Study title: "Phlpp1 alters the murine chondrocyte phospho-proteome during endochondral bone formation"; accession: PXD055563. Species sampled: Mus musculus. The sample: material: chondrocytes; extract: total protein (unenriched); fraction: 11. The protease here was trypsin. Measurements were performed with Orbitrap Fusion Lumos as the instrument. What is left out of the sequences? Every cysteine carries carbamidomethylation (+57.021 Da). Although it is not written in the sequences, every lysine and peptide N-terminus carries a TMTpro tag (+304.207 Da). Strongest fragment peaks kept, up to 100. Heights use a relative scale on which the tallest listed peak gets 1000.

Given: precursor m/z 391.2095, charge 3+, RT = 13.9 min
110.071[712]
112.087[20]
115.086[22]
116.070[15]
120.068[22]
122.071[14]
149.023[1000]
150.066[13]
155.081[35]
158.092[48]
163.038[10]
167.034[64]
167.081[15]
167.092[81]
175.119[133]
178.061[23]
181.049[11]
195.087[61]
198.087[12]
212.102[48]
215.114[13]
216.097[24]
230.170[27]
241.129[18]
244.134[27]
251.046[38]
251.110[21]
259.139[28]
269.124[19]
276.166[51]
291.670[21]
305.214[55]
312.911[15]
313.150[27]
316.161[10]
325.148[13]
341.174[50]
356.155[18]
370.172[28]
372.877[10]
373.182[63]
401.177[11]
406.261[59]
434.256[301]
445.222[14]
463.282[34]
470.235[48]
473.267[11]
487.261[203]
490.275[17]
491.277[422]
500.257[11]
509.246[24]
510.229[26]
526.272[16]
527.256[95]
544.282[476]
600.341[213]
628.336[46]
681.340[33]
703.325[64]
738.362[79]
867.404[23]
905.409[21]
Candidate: EGHGPNTR (prob. 99%)
Modifications: only the fixed ones
Formula: C42[13C]7H79N15[15N]2O16
Error: +0.0 ppm
Backbone bonds with an ion: 6 of 7
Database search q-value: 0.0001
Observed mass: 1170.607 Da
Residues the ladder does not order: P5-N6
Matched peaks: 175.119 y1, 276.166 y2, 487.261 y4, 244.134 y4^2+, 544.282 y5, 681.340 y6, 341.174 y6^2+, 738.362 y7, 434.256 b1, 491.277 b2, 628.336 b3, 158.092 y1-17, 259.139 y2-17, 373.182 y3-17, 470.235 y4-17, 526.272 y5-18, 527.256 y5-17, 473.267 b2-18, 406.261 a1, 463.282 a2, 600.341 a3, 155.081 int GP, 167.092 int GH-28, 195.087 int GH, 198.087 int NT-18, 212.102 int PN, 216.097 int NT, 269.124 int GPN, 313.150 int PNT, 370.172 int GPNT, 110.071 H immonium, 112.087 R-17 immonium, 305.214 intact tag